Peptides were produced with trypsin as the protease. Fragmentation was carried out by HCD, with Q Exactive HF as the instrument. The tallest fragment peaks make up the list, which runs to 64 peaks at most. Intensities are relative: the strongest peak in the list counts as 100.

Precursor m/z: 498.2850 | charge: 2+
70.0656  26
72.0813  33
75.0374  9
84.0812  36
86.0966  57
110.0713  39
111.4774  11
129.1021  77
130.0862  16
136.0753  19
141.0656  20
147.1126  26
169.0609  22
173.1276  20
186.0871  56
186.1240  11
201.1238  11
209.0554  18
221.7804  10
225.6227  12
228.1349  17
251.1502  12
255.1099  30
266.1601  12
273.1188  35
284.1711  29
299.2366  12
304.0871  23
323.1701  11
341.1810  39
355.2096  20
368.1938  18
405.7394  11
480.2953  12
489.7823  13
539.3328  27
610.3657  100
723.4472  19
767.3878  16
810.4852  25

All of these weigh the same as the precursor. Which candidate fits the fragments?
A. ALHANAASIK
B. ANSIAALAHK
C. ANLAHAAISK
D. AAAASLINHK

Pick B, ANSIAALAHK.

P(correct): 0.99
Matched peaks: 84.0812 (imm K-17); 86.0966 (imm L/I); 110.0713 (imm H); 129.1021 (y(1)-18); 130.0862 (y(1)-17); 147.1126 (y(1)); 169.0609 (b(2)-17); 173.1276 (int. SI-28); 186.0871 (b(2)); 201.1238 (int. SI); 255.1099 (b(3)-18); 266.1601 (y(2)-18); 273.1188 (b(3)); 284.1711 (y(2)); 355.2096 (y(3)); 368.1938 (b(4)-18); 405.7394 (y(8)(2+)); 539.3328 (y(5)); 610.3657 (y(6)); 723.4472 (y(7)); 810.4852 (y(8))